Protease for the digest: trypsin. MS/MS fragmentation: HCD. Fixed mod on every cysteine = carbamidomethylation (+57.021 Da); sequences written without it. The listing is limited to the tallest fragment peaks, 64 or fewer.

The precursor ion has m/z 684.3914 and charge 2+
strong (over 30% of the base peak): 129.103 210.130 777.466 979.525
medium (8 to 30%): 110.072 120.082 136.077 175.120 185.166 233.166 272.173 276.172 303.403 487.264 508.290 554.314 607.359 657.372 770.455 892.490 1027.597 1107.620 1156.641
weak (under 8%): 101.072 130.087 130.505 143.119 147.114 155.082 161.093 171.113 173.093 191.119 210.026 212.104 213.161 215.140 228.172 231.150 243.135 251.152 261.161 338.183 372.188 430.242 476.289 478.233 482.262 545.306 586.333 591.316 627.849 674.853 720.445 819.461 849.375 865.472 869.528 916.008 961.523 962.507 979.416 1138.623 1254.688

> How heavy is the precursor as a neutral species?
A neutral mass of 1366.768 Da follows from (m/z − 1.00728) × 2.

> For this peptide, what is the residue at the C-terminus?
R, arginine.

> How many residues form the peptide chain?
12 amino acid residues.

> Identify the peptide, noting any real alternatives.
#1 IFKSDGIVGLYR	99%

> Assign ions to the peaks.
120.082 [imm. F]; 136.077 [imm. Y]; 143.119 [internal GI-CO]; 171.113 [internal GI]; 175.120 [y1]; 185.166 [internal IV-CO]; 213.161 [internal IV]; 233.166 [a2]; 261.161 [b2]; 276.172 [internal FK]; 338.183 [y2]; 476.289 [b4]; 478.233 [internal FKSD]; 508.290 [y4]; 545.306 [y10-H2O^2]; 554.314 [y10^2]; 591.316 [b5]; 607.359 [y5]; 627.849 [y11^2]; 720.445 [y6]; 777.466 [y7]; 892.490 [y8]; 961.523 [y9-H2O]; 962.507 [y9-NH3]; 979.525 [y9]; 1107.620 [y10]; 1254.688 [y11]

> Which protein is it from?
ADP,ATP carrier protein (sesB, Q26365), residues 178 to 189.

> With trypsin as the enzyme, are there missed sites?
1 missed: after K3.

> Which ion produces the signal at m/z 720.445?
Assignment for m/z 720.445: y6, i.e. the last 6 residues (IVGLYR), charge 1+.